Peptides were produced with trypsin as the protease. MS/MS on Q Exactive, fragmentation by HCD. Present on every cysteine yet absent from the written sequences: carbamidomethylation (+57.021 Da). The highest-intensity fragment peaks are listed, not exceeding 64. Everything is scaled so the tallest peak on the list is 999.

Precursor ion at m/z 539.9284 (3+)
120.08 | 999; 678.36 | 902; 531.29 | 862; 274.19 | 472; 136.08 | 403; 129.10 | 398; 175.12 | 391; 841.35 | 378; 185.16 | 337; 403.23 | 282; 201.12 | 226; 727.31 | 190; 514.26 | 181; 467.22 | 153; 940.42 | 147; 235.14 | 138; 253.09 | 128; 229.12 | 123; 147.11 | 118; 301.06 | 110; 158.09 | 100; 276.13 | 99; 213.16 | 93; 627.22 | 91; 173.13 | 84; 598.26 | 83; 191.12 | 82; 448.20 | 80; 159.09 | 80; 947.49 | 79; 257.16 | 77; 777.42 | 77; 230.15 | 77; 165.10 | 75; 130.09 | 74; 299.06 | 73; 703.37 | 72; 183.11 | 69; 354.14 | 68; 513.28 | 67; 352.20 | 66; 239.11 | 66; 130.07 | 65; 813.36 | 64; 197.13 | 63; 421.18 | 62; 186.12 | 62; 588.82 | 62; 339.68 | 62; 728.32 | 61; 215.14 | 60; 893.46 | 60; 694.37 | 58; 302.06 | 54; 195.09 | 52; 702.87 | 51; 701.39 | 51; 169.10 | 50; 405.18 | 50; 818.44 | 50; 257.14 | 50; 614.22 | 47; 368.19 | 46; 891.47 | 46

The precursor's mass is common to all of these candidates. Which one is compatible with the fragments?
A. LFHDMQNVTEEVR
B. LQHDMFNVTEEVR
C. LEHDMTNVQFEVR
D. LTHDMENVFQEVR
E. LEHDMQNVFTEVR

D, LTHDMENVFQEVR.

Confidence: 0.99
Peak annotations: 120.08 [immonium F], 678.36 [y5], 531.29 [y4], 274.19 [y2], 175.12 [y1], 841.35 [b7], 403.23 [y3], 201.12 [internal-EV-CO], 727.31 [b6], 514.26 [y4-NH3], 467.22 [b4], 940.42 [b8], 253.09 [internal-HD], 229.12 [internal-EV], 158.09 [y1-NH3], 276.13 [internal-FQ], 598.26 [b5], 257.16 [y2-NH3], 777.42 [y6], 354.14 [internal-THD], 513.28 [y4-H2O], 352.20 [b3], 239.11 [internal-TH], 813.36 [a7], 197.13 [b2-H2O], 421.18 [b7^2], 339.68 [y5^2], 215.14 [b2], 405.18 [internal-FQE], 257.14 [y4-H2O^2], 891.47 [y7]